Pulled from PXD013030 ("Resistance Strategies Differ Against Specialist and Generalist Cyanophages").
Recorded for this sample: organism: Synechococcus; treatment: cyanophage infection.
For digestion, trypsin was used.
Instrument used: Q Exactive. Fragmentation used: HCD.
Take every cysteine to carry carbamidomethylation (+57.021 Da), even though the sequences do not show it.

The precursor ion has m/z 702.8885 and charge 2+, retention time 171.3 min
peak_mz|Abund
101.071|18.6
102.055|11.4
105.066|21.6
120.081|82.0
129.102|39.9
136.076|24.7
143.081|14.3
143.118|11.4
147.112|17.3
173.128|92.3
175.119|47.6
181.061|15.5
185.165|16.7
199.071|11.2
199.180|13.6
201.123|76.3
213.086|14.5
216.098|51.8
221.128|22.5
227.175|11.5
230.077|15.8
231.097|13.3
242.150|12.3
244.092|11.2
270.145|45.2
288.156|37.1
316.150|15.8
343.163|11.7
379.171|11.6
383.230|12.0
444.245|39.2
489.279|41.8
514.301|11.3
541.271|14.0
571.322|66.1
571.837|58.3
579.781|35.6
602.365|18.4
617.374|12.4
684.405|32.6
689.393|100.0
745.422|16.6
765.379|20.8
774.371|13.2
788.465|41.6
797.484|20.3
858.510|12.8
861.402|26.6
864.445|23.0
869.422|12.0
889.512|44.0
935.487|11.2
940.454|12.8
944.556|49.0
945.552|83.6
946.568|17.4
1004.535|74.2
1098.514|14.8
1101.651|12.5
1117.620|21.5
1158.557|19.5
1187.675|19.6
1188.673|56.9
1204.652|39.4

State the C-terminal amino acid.
Arginine, R.

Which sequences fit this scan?
SLSLDTVSISLGGR
Conf.: high

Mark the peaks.
y1 175.119
y5 489.279
y6 602.365
y7 689.393
y8 788.465
y9 889.512
y10 1004.535
y11 1117.620
y12 1204.652
b2 201.123
b3 288.156
b3-H2O 270.145
b4-H2O 383.230
a2 173.128
int SLD 316.150
Looks chimeric with: SQSGVFLIGPLER, charge 2, m/z 701.89; its peaks: b2 216.098, y4 514.301, y5 571.322, y6 684.405, y7 797.484, y8 944.556, y11 1187.675